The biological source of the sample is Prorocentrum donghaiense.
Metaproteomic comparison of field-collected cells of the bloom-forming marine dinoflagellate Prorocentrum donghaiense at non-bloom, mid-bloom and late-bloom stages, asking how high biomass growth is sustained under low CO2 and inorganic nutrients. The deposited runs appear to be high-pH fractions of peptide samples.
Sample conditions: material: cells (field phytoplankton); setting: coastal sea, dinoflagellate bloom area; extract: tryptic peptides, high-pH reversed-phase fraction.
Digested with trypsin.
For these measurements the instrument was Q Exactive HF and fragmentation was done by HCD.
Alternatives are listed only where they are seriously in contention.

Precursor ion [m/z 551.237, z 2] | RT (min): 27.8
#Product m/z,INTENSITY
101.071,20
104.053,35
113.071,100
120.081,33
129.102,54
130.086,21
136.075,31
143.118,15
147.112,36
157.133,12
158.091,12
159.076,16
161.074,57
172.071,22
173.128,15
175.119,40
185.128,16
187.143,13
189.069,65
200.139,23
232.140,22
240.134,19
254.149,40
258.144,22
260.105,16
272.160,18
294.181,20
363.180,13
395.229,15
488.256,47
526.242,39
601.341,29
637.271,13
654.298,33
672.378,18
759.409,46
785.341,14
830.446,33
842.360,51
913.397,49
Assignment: GMAGMQYMGR (very strong, 99%)
Mods: none | Calculated mass: 1100.4565 Da | Share of listed intensity explained: 43% | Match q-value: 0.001 | Protein: Cytochrome c domain-containing protein (PCOR1329_LOCUS84822, A0ABN9YD43) | Precursor neutral mass: 1100.459 Da | Residues the ladder does not order: G1-M2
Peak labels: 175.119 -> y1 | 232.140 -> y2 | 363.180 -> y3 | 526.242 -> y4 | 654.298 -> y5 | 785.341 -> y6 | 842.360 -> y7 | 913.397 -> y8 | 189.069 -> b2 | 260.105 -> b3 | 158.091 -> y1-17 | 637.271 -> y5-17 | 161.074 -> a2 | 101.071 -> Imm-Q | 104.053 -> Imm-M | 136.075 -> Imm-Y